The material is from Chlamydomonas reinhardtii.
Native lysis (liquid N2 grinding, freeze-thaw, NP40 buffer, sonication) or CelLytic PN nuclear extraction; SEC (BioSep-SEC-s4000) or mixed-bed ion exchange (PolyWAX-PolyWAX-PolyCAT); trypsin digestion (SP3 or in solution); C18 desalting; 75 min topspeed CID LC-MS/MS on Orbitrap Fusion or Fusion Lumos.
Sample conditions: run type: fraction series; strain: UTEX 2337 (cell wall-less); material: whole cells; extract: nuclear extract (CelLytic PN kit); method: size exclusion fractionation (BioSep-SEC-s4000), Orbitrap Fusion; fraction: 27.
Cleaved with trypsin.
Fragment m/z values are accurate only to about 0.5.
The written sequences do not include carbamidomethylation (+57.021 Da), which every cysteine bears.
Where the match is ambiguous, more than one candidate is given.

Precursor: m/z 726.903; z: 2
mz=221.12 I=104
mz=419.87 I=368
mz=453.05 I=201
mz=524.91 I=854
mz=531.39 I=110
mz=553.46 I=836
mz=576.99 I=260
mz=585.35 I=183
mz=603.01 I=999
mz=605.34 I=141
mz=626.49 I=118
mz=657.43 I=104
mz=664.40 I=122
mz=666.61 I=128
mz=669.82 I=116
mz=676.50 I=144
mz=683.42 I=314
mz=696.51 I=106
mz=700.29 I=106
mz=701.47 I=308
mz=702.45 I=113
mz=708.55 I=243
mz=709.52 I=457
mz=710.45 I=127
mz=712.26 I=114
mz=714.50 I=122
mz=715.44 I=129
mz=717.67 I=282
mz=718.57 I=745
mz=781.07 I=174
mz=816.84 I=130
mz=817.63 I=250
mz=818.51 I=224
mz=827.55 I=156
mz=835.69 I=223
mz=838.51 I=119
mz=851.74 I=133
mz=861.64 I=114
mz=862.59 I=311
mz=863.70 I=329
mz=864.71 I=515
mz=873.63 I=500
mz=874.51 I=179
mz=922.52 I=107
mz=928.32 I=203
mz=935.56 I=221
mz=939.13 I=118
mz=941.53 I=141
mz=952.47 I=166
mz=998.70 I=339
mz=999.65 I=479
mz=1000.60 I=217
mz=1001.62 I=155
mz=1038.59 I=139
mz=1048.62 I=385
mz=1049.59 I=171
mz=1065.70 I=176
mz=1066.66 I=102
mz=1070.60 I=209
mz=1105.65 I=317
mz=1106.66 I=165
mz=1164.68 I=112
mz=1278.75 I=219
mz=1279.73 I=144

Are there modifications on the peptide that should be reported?
No modification to report.

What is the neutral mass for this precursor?
1451.791 Da. Working: subtract the proton mass 1.00728 from the m/z, then multiply by 2.

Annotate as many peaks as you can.
b7-NH3 = 935.56, b10 = 1278.75, y8 = 1070.60, b8 = 1065.70, b7 = 952.47, y6 = 827.55, b10 isotope = 1279.73, y7 = 941.53, y5 = 664.40, b5 = 626.49, b9 = 1164.68, b8 isotope = 1066.66

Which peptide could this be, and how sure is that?
- LLRENYYIVNR [99%]

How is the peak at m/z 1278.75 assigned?
The m/z 1278.75 peak is b10, meaning the first 10 residues (LLRENYYIVN), charge 1+.